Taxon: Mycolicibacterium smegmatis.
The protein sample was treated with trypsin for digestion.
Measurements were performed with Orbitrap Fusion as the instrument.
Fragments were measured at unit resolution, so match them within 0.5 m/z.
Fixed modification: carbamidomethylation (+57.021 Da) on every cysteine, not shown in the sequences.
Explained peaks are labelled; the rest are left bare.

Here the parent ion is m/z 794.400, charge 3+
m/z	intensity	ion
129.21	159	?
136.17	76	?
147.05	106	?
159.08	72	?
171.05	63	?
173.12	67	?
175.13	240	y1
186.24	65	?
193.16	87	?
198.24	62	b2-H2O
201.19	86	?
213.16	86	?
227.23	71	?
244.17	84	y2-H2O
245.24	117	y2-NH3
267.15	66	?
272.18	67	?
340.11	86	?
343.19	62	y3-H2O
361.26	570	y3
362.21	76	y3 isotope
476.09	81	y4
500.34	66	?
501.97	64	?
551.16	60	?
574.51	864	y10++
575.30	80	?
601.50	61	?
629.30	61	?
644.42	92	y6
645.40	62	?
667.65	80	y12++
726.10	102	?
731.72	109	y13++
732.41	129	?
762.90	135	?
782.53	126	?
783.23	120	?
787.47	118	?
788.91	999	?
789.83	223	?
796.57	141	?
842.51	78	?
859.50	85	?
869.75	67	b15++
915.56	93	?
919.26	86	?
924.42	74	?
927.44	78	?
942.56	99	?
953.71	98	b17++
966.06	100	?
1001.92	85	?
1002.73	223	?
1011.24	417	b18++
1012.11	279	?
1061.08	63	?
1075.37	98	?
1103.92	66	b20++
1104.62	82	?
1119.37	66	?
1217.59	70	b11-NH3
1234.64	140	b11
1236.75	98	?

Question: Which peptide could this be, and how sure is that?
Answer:
1. QSFATIRDEADLSRFPADVSR, probability 99%

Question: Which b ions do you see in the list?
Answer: b11, b15, b17, b18 and b20.